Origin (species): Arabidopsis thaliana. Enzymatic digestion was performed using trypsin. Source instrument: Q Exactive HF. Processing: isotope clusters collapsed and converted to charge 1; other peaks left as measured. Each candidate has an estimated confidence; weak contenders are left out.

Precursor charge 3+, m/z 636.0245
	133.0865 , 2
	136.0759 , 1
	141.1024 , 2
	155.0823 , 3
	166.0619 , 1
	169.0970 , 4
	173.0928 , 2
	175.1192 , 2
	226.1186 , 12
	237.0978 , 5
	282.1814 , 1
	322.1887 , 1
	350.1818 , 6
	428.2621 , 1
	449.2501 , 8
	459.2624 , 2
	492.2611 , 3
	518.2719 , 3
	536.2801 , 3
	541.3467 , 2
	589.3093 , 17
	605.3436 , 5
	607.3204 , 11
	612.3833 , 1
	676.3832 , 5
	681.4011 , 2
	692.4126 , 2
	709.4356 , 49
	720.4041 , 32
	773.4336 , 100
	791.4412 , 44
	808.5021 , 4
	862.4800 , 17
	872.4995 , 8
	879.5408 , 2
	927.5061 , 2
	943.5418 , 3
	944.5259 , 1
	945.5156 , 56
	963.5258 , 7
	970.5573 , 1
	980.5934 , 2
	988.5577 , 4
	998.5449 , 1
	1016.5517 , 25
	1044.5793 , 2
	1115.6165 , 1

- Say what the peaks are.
    175.1192 y_1 +R
  492.2611 y_4 +VM[Oxidation]A
  605.3436 y_5 +L
  676.3832 y_6 +A
  773.4336 y_7 +P
  872.4995 y_8 +V
  943.5418 y_9 +A
  1044.5793 y_10 +T
  1115.6165 y_11 +A
  166.0619 b_1 +[Formyl]-H
  237.0978 b_2 +A
  350.1818 b_3 +I
  449.2501 b_4 +V
  536.2801 b_5 +S
  607.3204 b_6 +A
  720.4041 b_7 +I
  791.4412 b_8 +A
  862.4800 b_9 +A
  963.5258 b_10 +T
  428.2621 y_4-CH4SO
  541.3467 y_5-CH4SO
  612.3833 y_6-CH4SO
  709.4356 y_7-CH4SO
  808.5021 y_8-CH4SO
  879.5408 y_9-CH4SO
  980.5934 y_10-CH4SO
  518.2719 b_5-H2O
  589.3093 b_6-H2O
  945.5156 b_10-H2O
  1016.5517 b_11-H2O
  322.1887 a_3
  692.4126 a_7
  141.1024 internal PA-CO
  155.0823 internal AT-H2O
  169.0970 internal PA
  173.0928 internal AT
  282.1814 internal PAL

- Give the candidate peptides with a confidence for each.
  [Formyl]-HAIVSAIAATAVPALVM[Oxidation]AR (prob. 0.85) or something else (prob. 0.15)

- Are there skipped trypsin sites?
  Missed sites: 0.

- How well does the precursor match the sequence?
  The theoretical m/z is 636.0241, which gives an error of +0.6 ppm.